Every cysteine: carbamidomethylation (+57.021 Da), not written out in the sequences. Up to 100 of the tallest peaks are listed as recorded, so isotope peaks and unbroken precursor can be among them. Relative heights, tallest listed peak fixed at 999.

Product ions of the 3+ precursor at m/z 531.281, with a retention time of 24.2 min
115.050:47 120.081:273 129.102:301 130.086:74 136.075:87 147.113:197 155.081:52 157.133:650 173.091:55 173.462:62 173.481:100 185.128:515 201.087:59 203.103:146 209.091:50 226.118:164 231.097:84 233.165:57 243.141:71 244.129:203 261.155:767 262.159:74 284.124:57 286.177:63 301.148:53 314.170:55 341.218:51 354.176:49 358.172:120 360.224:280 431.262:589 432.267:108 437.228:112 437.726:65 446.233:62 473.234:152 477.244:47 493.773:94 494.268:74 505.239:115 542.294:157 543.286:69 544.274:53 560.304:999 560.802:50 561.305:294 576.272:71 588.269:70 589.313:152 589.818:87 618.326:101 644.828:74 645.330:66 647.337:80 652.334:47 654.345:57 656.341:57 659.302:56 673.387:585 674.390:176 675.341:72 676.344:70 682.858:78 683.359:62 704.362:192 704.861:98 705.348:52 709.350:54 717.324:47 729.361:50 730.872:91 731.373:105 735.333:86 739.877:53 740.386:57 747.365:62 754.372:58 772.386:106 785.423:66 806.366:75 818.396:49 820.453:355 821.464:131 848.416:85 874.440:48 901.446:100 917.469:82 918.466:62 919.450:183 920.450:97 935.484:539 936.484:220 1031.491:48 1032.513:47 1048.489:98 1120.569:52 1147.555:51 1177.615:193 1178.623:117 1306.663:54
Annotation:
y1+: 147.113
y2+: 261.155
y3+: 360.224
y4+: 431.262
y5+: 560.304
y6+: 673.387
y7+: 820.453
y8+: 935.484
y9+: 1177.615
y9++: 589.313
y10+: 1306.663
y11++: 704.362
y12++: 739.877
b2+: 185.128
b3+: 286.177
b6+: 772.386
b7+: 919.450
y1-H2O+: 129.102
y1-NH3+: 130.086
y2-NH3+: 244.129
y5-H2O+: 542.294
y8-H2O+: 917.469
y10-H2O++: 644.828
y12-H2O++: 730.872
b6-H2O+: 754.372
b7-H2O+: 901.446
a2+: 157.133
AT-H2O internal: 155.081
AT internal: 173.091
EA internal: 201.087
TE-CO internal: 203.103
TE internal: 231.097
LEA internal: 314.170
K(+114.04)D internal: 358.172
TEK(+114.04) internal: 473.234
K(+114.04)DF internal: 505.239
ATEK(+114.04) internal: 544.274
K(+114.04)DFL internal: 618.326
imm F: 120.081
y2+ isotope: 262.159
y4+ isotope: 432.267
y5+ isotope: 561.305
y9++ isotope: 589.818
y10-H2O++ isotope: 645.330
y6+ isotope: 674.390
y11++ isotope: 704.861
y12-H2O++ isotope: 731.373
y7+ isotope: 821.464
y8-H2O+ isotope: 918.466
b7+ isotope: 920.450
y8+ isotope: 936.484
y9+ isotope: 1178.623
Candidate sequences:
  IATEK(+114.04)DFLEAVNK [almost certain, 99%]
Mods: a diglycine remnant of ubiquitin on K5 | Formula: C70H114N18O24 | Calculated monoisotopic mass: 1590.8253 Da | Explained intensity: 77% | Cleavages seen: 12 of 12 | Protein's organism: Mus musculus | Measured neutral mass: 1590.821 Da

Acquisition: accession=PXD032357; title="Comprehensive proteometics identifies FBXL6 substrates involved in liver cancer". This one is from Mus musculus. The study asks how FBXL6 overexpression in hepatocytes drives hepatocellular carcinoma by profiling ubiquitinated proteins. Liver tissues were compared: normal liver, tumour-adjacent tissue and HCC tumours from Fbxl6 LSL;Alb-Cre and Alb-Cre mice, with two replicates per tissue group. Experimental condition: material: liver tissue; health: hepatocellular carcinoma. Proteins were digested with trypsin. Fragment spectra were generated by HCD and measured on Orbitrap Fusion.